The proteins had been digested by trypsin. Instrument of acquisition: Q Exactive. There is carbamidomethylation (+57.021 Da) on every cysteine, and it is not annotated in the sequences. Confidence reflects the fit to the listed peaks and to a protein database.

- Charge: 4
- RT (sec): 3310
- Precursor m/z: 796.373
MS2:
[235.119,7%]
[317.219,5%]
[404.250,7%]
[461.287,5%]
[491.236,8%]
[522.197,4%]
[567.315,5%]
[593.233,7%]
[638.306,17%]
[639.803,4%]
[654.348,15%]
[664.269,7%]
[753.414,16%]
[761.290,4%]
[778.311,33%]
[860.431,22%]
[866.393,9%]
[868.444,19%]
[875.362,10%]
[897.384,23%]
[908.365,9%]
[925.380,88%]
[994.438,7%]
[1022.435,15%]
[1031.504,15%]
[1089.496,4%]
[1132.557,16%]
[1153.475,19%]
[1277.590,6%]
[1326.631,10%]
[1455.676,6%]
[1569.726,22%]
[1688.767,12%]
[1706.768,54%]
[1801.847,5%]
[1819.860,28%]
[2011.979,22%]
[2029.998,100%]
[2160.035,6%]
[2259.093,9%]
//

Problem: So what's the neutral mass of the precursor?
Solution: (m/z − 1.00728) × 4 = 3181.463 Da.

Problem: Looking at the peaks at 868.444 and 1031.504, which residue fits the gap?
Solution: The gap is 163.060, which matches tyrosine (Y), residue mass 163.063.

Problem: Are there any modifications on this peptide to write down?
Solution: Yes. On the peptide: deamidation on N1.

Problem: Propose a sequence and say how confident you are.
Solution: N(deam)GDPHAANFPMPIIHNEGHTYDVSYSGLK [good, 90%]

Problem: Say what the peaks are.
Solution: y18 (2030.00); b9 (925.38); y15 (1706.77); b8 (778.31); y16 (1819.86); a9 (897.38); y14 (1569.73); y18-H2O (2011.98); b11 (1153.48); y8 (868.44); int PHAANF (638.31); y10 (1132.56); y7 (753.41); y6 (654.35); y9 (1031.50); b10 (1022.44); y15-H2O (1688.77); y12 (1326.63); int PHAAN (491.24); a10 (994.44); b6 (593.23); b7 (664.27); y4 (404.25); int PH (235.12); y13 (1455.68); y16-H2O (1801.85); y5 (567.32); y3 (317.22); int PIIH (461.29); b5 (522.20); b8-NH3 (761.29)

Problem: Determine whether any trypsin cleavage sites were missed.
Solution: Missed sites: 0.

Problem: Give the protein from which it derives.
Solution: tRNA N6-adenosine threonylcarbamoyltransferase (tsaD, A0A0B7GW34, Treponema phagedenis), residues 188 to 216.

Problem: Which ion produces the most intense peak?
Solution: m/z 2029.998: y18, the last 18 residues (PIIHNEGHTYDVSYSGLK), charge 1+.